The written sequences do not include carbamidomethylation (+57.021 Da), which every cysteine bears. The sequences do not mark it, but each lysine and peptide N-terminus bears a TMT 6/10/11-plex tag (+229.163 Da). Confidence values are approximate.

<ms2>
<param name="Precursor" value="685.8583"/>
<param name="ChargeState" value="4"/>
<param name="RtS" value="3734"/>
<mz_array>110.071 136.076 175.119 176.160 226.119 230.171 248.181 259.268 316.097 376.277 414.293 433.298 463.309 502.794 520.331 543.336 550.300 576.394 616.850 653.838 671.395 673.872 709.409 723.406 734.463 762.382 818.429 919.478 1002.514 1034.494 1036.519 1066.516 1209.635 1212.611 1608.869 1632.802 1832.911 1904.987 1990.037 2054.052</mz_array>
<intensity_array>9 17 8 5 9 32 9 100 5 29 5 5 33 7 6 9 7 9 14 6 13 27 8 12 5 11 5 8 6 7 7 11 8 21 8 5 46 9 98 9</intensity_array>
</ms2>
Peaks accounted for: y1 at 376.277, y2 at 463.309, y3 at 576.394, y5 at 734.463, b2 at 414.293, b3 at 543.336, b4 at 671.395, b5 at 818.429, b6 at 919.478, b7 at 1066.516, y16-H2O at 1904.987, b7-CH4SO at 1002.514, intact tag at 230.171
Putative peptide: AIEQM[Oxidation]TM[Oxidation]PQLGESVTEGTISK
ID confidence: 0.99
Close rivals: nothing close
PTMs: oxidation on M5 and oxidation on M7
Monoisotopic mass: 2739.4076 Da
Mass error: -1.3 ppm
Share of listed intensity explained: 27%
Source protein: Lipoamide acyltransferase component of branched-chain alpha-keto acid dehydrogenase complex (bfmBB, P37942)
Species: Bacillus subtilis
Neutral mass: 2739.404 Da
Stretches of unproven order: A1-I2, P8-E16, G17-T18

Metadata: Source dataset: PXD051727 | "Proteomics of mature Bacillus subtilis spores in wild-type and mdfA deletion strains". The sample under study is from Bacillus subtilis PY79. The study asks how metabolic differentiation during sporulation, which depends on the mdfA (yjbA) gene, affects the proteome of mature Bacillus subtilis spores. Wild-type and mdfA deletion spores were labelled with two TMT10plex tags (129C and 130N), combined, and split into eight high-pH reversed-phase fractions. The sample: strain: PY79; material: mature spores; extract: high pH reversed-phase peptide fraction; fraction: 3. Digested with trypsin. Measurements were performed with Orbitrap Fusion as the instrument.